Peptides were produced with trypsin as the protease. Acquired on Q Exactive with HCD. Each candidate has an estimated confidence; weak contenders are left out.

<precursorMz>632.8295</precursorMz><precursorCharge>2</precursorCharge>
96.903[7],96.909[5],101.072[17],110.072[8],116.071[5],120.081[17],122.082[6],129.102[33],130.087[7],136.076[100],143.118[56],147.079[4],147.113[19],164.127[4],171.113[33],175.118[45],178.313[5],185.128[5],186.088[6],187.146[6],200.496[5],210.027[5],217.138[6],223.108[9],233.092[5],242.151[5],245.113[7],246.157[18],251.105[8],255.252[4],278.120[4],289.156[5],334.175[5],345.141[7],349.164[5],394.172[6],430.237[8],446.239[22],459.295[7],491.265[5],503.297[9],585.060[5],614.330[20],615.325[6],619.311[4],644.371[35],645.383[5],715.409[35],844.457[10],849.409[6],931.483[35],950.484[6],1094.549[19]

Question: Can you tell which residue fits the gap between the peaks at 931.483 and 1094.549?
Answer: Difference 163.066, in line with tyrosine (Y) (residue mass 163.063).

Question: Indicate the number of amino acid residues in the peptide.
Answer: A total of 12 residues.

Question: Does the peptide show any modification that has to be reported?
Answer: No reportable modification.

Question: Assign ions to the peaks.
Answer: 101.07 is Imm-Q, 129.10 is y1-H2O, 130.09 is y1-NH3, 136.08 is Imm-Y, 143.12 is a2, 147.11 is y1, 171.11 is b2, 186.09 is int. GQ, 223.11 is int. YS-CO, 233.09 is int. YS-H2O, 242.15 is int. QI, 251.11 is int. YS, 334.18 is b3, 345.14 is int. SEAG, 459.30 is y4, 644.37 is y6, 715.41 is y7, 844.46 is y8, 931.48 is y9, 1094.55 is y10

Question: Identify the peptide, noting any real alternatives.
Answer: {"AVYSEAGQAQIK": 0.99}

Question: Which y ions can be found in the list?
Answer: y1, y4, y6, y7, y8, y9 and y10.